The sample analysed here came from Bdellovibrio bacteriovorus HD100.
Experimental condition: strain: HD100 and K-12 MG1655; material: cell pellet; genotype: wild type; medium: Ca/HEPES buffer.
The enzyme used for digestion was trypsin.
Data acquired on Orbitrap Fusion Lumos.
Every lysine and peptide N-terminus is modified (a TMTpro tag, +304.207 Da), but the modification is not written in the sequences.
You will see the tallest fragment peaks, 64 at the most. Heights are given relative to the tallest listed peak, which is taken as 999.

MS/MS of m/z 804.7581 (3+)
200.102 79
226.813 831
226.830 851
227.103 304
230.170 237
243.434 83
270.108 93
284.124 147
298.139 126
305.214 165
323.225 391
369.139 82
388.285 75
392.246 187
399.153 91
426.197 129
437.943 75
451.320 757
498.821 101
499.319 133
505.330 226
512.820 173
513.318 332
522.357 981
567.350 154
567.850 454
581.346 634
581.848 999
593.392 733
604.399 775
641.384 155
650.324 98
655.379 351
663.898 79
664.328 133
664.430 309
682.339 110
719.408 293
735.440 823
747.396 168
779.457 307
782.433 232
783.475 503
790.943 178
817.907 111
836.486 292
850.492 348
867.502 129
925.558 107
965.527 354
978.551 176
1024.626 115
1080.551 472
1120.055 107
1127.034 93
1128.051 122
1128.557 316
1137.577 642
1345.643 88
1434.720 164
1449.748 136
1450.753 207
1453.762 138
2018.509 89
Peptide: SIVMTEDGPEAQADAAAK
Match confidence: 99%
Formula: C90[13C]14H172N22[15N]4O36S
Calculated mass: 2411.2499 Da
Protein match: Uncharacterized protein (Bd2187, Q6ML35)
Location: 94-111
Protein's organism: Bdellovibrio bacteriovorus
Stretches of unproven order: P9-A11
Peak annotations: y2 at 522.357, b4 at 735.440, b3 at 604.399, y1 at 451.320, y3 at 593.392, b8 at 1137.577, b7 at 1080.551, b6 at 965.527, y6 at 850.492, y4 at 664.430, y5 at 779.457, PE internal at 227.103, b5 at 836.486, b2 at 505.330, b1 at 392.246, y7 at 978.551, whole tag at 305.214, b11 at 1434.720, GPE internal at 284.124, PEAQ internal at 426.197, PEA internal at 298.139, DGP internal at 270.108, EDGP internal at 399.153, AQ internal at 200.102